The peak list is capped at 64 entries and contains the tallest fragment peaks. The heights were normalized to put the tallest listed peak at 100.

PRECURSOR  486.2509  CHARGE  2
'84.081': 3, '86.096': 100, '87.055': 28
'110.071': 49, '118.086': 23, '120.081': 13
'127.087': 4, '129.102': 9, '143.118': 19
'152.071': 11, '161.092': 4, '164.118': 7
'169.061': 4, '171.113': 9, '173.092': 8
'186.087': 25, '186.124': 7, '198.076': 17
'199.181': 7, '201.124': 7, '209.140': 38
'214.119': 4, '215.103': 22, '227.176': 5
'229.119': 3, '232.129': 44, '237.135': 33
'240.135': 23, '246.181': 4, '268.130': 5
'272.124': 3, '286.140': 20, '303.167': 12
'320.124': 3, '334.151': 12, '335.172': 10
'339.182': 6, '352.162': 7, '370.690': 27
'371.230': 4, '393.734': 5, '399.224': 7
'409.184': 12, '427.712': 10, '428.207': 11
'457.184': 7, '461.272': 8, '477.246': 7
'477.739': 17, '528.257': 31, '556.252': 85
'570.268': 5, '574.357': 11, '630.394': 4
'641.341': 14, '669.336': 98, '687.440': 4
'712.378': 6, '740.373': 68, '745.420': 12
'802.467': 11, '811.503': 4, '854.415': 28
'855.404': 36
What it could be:
1. HVDGFIANV (99%)
Mods: none | Monoisotopic mass: 970.4872 Da | Error: +0.0 ppm | Bond coverage: 7 of 8 | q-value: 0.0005 | Protein: Proliferation-associated protein 2G4 (PA2G4, Q9UQ80) | Position in protein: 113-121 | Protein's organism: Homo sapiens | Precursor neutral mass: 970.487 Da | Order not shown by the fragments: H1-V2
Labelled peaks:
- 118.09: y1
- 232.13: y2
- 303.17: y3
- 237.14: b2
- 352.16: b3
- 409.18: b4
- 556.25: b5
- 669.34: b6
- 335.17: b6^2
- 740.37: b7
- 370.69: b7^2
- 854.42: b8
- 427.71: b8^2
- 214.12: y2-18
- 215.10: y2-17
- 286.14: y3-17
- 399.22: y4-17
- 334.15: b3-18
- 209.14: a2
- 528.26: a5
- 641.34: a6
- 712.38: a7
- 477.25: prec-18^2
- 477.74: prec-17^2
- 186.09: AN internal
- 272.12: VDG internal
- 320.12: DGF internal
- 86.10: imm. L/I
- 87.06: imm. N
- 110.07: imm. H
- 120.08: imm. F
Apparently also in the isolation window: GLDIITNKV (2+), giving b2 171.11, y2 246.18, y4 461.27, y5 574.36, y6 687.44, y7 802.47

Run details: Species sampled: Homo sapiens. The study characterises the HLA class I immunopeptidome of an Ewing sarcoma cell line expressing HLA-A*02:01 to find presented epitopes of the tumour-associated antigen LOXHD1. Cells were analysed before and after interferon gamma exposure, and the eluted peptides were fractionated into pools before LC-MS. Note that the peptides were measured with no protease digestion. The peptide ions were fragmented by HCD; the mass spectrometer was Orbitrap Fusion.